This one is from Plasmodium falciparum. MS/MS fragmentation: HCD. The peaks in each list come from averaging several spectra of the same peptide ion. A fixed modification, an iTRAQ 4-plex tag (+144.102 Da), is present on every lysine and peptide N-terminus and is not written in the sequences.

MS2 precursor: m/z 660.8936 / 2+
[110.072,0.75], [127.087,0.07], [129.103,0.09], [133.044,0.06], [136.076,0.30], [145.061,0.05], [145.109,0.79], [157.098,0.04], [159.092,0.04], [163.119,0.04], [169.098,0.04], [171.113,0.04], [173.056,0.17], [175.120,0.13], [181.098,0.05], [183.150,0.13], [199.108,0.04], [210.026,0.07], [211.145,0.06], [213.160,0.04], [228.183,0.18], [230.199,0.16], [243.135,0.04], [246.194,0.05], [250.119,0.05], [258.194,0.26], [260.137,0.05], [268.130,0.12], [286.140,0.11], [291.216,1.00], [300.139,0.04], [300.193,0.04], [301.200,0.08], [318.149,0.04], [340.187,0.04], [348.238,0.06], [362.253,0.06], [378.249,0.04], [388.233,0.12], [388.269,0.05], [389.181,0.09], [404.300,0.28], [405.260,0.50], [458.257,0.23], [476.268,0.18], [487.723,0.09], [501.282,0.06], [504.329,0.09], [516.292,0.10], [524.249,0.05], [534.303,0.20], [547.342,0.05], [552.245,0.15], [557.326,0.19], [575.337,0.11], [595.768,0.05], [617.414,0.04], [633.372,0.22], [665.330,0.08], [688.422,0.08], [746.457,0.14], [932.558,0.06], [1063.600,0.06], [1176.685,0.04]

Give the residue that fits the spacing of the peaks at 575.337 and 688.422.
Here the gap is 113.085, a match for leucine or isoleucine (L/I) with its residue mass of 113.084.

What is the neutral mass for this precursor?
1319.773 Da, from (m/z − 1.00728) × 2.

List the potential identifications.
LMSVIVENK, probability 0.99

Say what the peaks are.
ion	m/z
y1	291.216
intact tag	145.109
y2	405.260
b1	258.194
b3-H2O	458.257
y4	633.372
y3	534.303
b4-H2O	557.326
b3	476.268
a1	230.199
y5	746.457
y2-NH3	388.233
b4	575.337
y3-H2O	516.292
b5	688.422
y7	932.558
y8	1063.600
a4	547.342
int. SVI	300.193
int. MSV-H2O	300.139
int. VI	213.160
int. MSV	318.149

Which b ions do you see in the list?
b1, b3, b4 and b5.

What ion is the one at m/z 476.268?
m/z 476.268 corresponds to b3, i.e. the first 3 residues (LMS), charge 1+.

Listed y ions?
y1, y2, y3, y4, y5, y7 and y8.